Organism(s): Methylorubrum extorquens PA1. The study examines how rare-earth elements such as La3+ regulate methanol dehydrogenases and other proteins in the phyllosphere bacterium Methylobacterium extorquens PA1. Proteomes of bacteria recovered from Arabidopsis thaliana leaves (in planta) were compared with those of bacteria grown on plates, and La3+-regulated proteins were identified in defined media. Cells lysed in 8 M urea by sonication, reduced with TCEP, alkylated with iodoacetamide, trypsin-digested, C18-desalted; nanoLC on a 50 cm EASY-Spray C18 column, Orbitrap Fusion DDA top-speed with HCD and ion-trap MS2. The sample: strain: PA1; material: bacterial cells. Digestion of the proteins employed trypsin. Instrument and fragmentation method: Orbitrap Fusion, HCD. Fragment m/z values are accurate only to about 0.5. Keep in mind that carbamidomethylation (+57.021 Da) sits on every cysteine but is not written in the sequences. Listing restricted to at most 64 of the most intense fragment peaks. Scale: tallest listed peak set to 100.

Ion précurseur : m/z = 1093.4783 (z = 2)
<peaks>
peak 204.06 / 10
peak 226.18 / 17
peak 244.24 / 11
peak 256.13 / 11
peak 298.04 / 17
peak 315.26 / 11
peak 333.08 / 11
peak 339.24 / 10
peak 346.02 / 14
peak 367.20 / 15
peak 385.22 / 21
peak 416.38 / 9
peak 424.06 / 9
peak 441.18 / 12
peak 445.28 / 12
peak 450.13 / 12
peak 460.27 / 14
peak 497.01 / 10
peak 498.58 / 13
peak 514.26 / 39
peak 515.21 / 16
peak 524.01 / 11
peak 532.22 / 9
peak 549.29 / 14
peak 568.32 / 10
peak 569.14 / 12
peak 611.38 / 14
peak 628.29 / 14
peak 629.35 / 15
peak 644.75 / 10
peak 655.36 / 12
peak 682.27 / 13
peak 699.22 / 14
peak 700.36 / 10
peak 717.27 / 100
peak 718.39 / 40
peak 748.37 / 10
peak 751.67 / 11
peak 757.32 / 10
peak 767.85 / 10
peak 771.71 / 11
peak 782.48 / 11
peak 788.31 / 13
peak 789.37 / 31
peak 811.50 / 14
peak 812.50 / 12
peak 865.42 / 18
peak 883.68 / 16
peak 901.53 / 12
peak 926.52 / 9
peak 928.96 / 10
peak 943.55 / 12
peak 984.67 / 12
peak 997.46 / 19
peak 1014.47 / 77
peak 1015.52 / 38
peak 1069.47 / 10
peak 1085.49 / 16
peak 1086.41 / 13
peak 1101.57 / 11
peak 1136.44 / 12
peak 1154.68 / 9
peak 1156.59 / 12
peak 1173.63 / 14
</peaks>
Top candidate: ENGSAGASQVEAAPEAPASEENA (confidence 90%)
Monoisotopic mass: 2184.9407 Da; Precursor error: +0.6 ppm; Matched intensity: 42%; Species: Methylorubrum extorquens; Neutral mass: 2184.942 Da
Marked peaks:
ion	m/z
y2	204.06
b2-H2O	226.18
b2	244.24
y3	333.08
b5-H2O	441.18
y5-NH3	532.22
y5	549.29
y7	717.27
y7 13C	718.39
y8	788.31
b10	901.53
y10-NH3	997.46
y10	1014.47
y10 13C	1015.52
y11	1085.49
y11 13C	1086.41
b12	1101.57
y12	1156.59